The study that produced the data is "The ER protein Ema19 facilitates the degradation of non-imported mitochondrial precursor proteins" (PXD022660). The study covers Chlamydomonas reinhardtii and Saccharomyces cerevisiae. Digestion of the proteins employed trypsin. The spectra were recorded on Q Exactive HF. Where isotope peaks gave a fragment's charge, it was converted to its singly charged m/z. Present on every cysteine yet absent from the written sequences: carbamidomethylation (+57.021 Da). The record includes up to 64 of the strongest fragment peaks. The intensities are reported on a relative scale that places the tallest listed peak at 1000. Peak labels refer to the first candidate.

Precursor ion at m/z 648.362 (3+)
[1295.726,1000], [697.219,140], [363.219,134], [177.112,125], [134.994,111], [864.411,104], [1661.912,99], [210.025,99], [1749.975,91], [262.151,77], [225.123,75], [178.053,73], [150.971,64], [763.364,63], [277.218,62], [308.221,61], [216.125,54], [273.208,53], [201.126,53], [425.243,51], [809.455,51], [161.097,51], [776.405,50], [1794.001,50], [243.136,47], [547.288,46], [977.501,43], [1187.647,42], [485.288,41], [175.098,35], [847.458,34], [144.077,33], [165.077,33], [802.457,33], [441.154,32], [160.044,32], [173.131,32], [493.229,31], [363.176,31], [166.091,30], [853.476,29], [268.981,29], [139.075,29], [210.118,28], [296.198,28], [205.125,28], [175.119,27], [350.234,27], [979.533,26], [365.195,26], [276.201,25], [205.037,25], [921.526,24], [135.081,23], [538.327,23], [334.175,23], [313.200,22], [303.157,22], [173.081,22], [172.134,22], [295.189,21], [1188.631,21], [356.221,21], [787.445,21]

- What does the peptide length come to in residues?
  Its length is 18 residues.

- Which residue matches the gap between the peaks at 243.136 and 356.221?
  With a residue mass of 113.084, leucine or isoleucine (L/I) matches the gap of 113.085.

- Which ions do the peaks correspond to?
  175.119 y1 +R | 262.151 y2 +S | 547.288 y5 +GLD | 763.364 y7 +SE | 864.411 y8 +T | 977.501 y9 +I | 1187.647 y11 +PL | 243.136 b2 +[Acetyl]-SL | 356.221 b3 +I | 225.123 b2-H2O | 425.243 b4-H2O | 538.327 b5-H2O

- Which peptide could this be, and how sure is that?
  [Acetyl]-SLISILSPLITSEGLDSR - secure

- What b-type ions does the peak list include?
  b2 and b3.

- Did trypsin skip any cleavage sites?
  No missed sites.

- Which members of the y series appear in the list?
  y1, y2, y5, y7, y8, y9 and y11.

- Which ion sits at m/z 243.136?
  For m/z 243.136, the assignment is b2: the first 2 residues (SL), charge 1+.